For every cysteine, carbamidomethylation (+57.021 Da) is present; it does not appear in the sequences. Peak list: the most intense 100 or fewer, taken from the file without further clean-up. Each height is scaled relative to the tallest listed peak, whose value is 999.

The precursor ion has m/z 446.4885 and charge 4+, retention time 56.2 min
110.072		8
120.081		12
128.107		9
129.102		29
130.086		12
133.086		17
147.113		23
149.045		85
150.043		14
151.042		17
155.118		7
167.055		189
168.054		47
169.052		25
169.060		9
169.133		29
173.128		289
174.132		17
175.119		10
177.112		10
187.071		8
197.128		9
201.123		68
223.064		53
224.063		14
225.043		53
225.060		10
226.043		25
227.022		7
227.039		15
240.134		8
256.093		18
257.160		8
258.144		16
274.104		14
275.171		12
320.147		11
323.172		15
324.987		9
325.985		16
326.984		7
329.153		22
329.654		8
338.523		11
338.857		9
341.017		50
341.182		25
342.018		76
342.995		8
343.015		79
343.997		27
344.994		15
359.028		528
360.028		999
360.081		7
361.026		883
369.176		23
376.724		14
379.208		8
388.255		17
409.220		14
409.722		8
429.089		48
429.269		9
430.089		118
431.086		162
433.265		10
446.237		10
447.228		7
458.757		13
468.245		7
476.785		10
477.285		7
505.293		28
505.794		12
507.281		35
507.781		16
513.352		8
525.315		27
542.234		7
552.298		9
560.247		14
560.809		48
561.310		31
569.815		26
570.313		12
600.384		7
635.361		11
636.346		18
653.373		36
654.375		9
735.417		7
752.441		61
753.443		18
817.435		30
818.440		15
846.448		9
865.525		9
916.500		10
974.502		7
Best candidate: SSHFTPIPVGCSPLKR
ID confidence: good
Other possibilities: n/a
PTMs: only the fixed ones | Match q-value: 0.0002 | Protein's organism: Phaffia rhodozyma | Precursor neutral mass: 1781.925 Da
Peaks accounted for: 507.28 y9++ | 817.44 y7 | 329.15 b6++ | 507.78 y9++ isotope | 818.44 y7 isotope | 560.25 b5 | 409.22 y7++ | 458.76 y8++ | 120.08 immonium F | 338.52 y9+++ | 320.15 b6-H2O++ | 916.50 y8 | 175.12 y1 | 338.86 y9+++ isotope | 110.07 immonium H | 409.72 y7++ isotope | 513.35 y4 | 329.65 b6++ isotope | 600.38 y5 | 542.23 b5-H2O

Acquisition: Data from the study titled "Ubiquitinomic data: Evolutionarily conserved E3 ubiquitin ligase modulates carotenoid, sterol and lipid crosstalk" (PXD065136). The sample under study is from Phaffia rhodozyma. Protease used: trypsin. Data were collected with HCD fragmentation on Q Exactive HF-X.